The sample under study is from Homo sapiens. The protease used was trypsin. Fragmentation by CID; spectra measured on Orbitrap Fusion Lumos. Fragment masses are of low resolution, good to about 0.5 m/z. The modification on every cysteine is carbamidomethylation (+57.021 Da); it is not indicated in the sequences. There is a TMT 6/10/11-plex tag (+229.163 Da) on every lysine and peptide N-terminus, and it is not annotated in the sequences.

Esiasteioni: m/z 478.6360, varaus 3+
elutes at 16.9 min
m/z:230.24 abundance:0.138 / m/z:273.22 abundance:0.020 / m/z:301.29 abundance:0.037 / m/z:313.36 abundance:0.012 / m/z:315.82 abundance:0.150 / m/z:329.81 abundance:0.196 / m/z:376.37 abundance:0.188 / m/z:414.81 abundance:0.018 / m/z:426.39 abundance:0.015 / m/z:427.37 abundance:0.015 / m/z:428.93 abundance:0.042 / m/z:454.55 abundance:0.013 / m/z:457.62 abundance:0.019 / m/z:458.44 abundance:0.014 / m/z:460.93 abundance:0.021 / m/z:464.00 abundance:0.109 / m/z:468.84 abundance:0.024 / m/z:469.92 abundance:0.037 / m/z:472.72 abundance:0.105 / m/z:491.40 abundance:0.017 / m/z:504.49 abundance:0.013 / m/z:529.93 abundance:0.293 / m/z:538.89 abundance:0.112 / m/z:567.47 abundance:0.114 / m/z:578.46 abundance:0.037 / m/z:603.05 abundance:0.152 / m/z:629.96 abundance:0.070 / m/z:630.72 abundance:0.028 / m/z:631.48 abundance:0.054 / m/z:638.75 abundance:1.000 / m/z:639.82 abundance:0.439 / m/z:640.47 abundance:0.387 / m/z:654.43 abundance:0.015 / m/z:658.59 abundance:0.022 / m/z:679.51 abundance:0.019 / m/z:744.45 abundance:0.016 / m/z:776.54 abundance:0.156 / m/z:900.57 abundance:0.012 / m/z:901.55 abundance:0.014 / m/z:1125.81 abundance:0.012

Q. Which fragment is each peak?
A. {"301.29": "b1", "329.81": "b2^2", "376.37": "y1", "428.93": "b4^2", "491.40": "y2", "529.93": "b6^2", "567.47": "y6^2", "578.46": "y3", "640.47": "b2-H2O", "658.59": "b2", "679.51": "y4", "776.54": "y5"}

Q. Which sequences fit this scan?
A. AKPTSDK
Posterior probability: 99%

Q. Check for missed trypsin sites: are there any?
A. There are none.